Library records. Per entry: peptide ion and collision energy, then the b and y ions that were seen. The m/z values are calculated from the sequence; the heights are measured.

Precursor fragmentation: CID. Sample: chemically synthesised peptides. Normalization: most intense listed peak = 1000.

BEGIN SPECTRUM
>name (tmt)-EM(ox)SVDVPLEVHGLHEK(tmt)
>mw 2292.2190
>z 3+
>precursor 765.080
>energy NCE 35
321.692 : 10 = y3++
359.213 : 10 = b1
376.276 : 60 = y1
406.745 : 20 = y5++
475.274 : 80 = y6++
505.318 : 50 = y2
506.248 : 10 = b2
524.809 : 40 = y7++
589.330 : 20 = y8++
642.377 : 130 = y3
692.349 : 10 = b4
694.398 : 60 = y10++
741.379 : 40 = b11++
743.933 : 1000 = y11++
755.461 : 40 = y4
769.890 : 40 = b12++
807.376 : 80 = b5
812.483 : 160 = y5
826.432 : 60 = b13++
894.961 : 30 = b14++
906.444 : 110 = b6
949.542 : 50 = y6
959.483 : 60 = b15++
1245.623 : 30 = b9
1344.692 : 40 = b10
END SPECTRUM

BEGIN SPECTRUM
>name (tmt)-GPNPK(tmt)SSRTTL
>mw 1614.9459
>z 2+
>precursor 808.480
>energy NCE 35
233.150 : 12 = y2
287.192 : 210 = b1
334.197 : 12 = y3
384.244 : 25 = b2
476.803 : 136 = b5++
490.298 : 259 = y4
498.287 : 716 = b3
511.314 : 25 = y7++
520.319 : 62 = b6++
559.840 : 321 = y8++
563.835 : 111 = b7++
577.330 : 259 = y5
595.340 : 74 = b4
616.862 : 49 = y9++
641.885 : 1000 = b8++
664.362 : 481 = y6
665.388 : 778 = y10++
692.409 : 333 = b9++
742.933 : 889 = b10++
952.598 : 198 = b5
1021.620 : 185 = y7
1039.630 : 161 = b6
1118.673 : 839 = y8
1126.662 : 111 = b7
1232.716 : 49 = y9
1282.763 : 25 = b8
1329.769 : 494 = y10
END SPECTRUM

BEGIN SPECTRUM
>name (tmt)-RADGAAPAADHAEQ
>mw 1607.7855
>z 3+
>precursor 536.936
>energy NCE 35
276.119 : 32 = y2
286.671 : 355 = b3++
347.156 : 32 = y3
386.271 : 129 = b1
419.688 : 32 = y8++
470.264 : 65 = b8++
484.215 : 65 = y4
505.783 : 161 = b9++
519.236 : 32 = y11++
563.296 : 1000 = b10++
631.826 : 548 = b11++
667.344 : 581 = b12++
731.865 : 387 = b13++
771.431 : 32 = b6
838.369 : 32 = y8
1037.465 : 65 = y11
END SPECTRUM

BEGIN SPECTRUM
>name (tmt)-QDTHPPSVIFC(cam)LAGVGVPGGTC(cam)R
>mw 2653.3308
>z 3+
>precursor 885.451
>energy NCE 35
358.229 : 20 = b1
373.684 : 10 = y7++
453.238 : 10 = b6++
473.256 : 130 = b2
493.219 : 20 = y4
496.754 : 80 = b7++
546.288 : 60 = b8++
550.240 : 30 = y5
572.301 : 20 = y12++
574.303 : 30 = b3
602.830 : 110 = b9++
647.293 : 700 = y6
652.316 : 10 = y13++
676.364 : 160 = b10++
711.362 : 310 = b4
725.850 : 50 = y14++
746.361 : 150 = y7
756.379 : 280 = b11++
782.392 : 30 = y15++
803.383 : 650 = y8
808.415 : 70 = b5
812.921 : 310 = b12++
831.926 : 70 = y16++
848.440 : 700 = b13++
875.442 : 30 = y17++
876.951 : 80 = b14++
902.451 : 110 = y9
905.468 : 40 = b6
923.969 : 20 = y18++
926.485 : 690 = b15++
954.996 : 480 = b16++
959.473 : 390 = y10
972.495 : 270 = y19++
992.500 : 20 = b7
1004.530 : 1000 = b17++
1030.510 : 180 = y11
1041.025 : 40 = y20++
1053.056 : 40 = b18++
1081.567 : 40 = b19++
1091.568 : 100 = b8
1110.078 : 20 = b20++
1143.594 : 70 = y12
1149.062 : 40 = y22++
1160.601 : 40 = b21++
1204.652 : 80 = b9
1240.617 : 50 = b22++
1303.625 : 40 = y13
1351.721 : 30 = b10
1450.693 : 40 = y14
1563.777 : 10 = y15
END SPECTRUM

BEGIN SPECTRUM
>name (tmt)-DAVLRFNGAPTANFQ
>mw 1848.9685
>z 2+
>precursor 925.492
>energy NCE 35
294.145 : 30 = y2
345.197 : 160 = b1
408.188 : 20 = y3
416.234 : 70 = b2
479.225 : 20 = y4
515.303 : 110 = b3
551.814 : 30 = b8++
587.333 : 90 = b9++
628.387 : 80 = b4
635.859 : 50 = b10++
677.325 : 360 = y6
686.383 : 140 = b11++
721.901 : 240 = b12++
748.362 : 40 = y7
778.923 : 830 = b13++
784.488 : 110 = b5
805.384 : 40 = y8
852.457 : 1000 = b14++
931.556 : 10 = b6
1045.599 : 140 = b7
1066.495 : 20 = y10
1102.621 : 90 = b8
1173.658 : 720 = b9
1222.596 : 70 = y11
1270.711 : 20 = b10
1335.680 : 100 = y12
1371.758 : 50 = b11
1434.749 : 50 = y13
1442.795 : 80 = b12
1505.786 : 160 = y14
1556.838 : 70 = b13
1703.907 : 20 = b14
END SPECTRUM

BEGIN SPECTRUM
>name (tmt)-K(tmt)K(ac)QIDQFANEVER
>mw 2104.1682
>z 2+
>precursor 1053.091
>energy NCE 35
403.230 : 50 = y3
532.273 : 20 = y4
587.428 : 110 = b1
621.385 : 40 = b6++
646.315 : 20 = y5
717.353 : 50 = y6
730.437 : 50 = b8++
757.534 : 90 = b2
759.881 : 20 = y12++
787.459 : 60 = b9++
851.980 : 130 = b10++
864.421 : 80 = y7
885.592 : 120 = b3
901.514 : 80 = b11++
966.036 : 80 = b12++
992.480 : 770 = y8
998.676 : 90 = b4
1107.506 : 90 = y9
1113.703 : 1000 = b5
1220.591 : 40 = y10
1241.762 : 40 = b6
1348.649 : 50 = y11
1388.830 : 60 = b7
1459.867 : 40 = b8
1518.755 : 120 = y12
1573.910 : 30 = b9
1702.953 : 50 = b10
1802.021 : 20 = b11
1931.064 : 120 = b12
END SPECTRUM

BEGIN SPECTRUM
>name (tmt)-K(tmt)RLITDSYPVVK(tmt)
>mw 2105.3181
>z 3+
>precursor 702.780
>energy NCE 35
336.236 : 20 = y4++
372.268 : 10 = b2++
376.276 : 120 = y1
428.810 : 10 = b3++
475.344 : 110 = y2
485.352 : 20 = b4++
535.876 : 20 = b5++
569.321 : 20 = y8++
574.413 : 40 = y3
587.428 : 20 = b1
593.390 : 1000 = b6++
625.863 : 10 = y9++
636.906 : 110 = b7++
671.465 : 420 = y4
682.405 : 160 = y10++
718.437 : 160 = b8++
766.964 : 40 = b9++
816.498 : 60 = b10++
834.529 : 50 = y5
866.032 : 100 = b11++
921.561 : 460 = y6
1137.635 : 10 = y8
1185.772 : 20 = b6
1250.719 : 20 = y9
1435.867 : 20 = b8
END SPECTRUM

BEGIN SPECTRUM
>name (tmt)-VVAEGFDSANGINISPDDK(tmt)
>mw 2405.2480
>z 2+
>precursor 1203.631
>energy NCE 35
376.276 : 320 = y1
428.307 : 140 = b2
491.303 : 330 = y2
499.344 : 130 = b3
606.330 : 40 = y3
628.387 : 250 = b4
685.408 : 150 = b5
703.382 : 570 = y4
790.414 : 650 = y5
832.477 : 150 = b6
903.498 : 170 = y6
947.504 : 1000 = b7
1017.541 : 490 = y7
1034.536 : 130 = b8
1105.573 : 160 = b9
1130.625 : 70 = y8
1187.647 : 130 = y9
1219.616 : 150 = b10
1276.637 : 160 = b11
1301.690 : 160 = y10
1372.727 : 110 = y11
1389.721 : 360 = b12
1459.759 : 560 = y12
1503.764 : 210 = b13
1574.786 : 100 = y13
1616.848 : 370 = b14
1703.880 : 230 = b15
1721.854 : 30 = y14
1778.876 : 150 = y15
1907.918 : 40 = y16
1915.960 : 130 = b17
1978.956 : 60 = y17
END SPECTRUM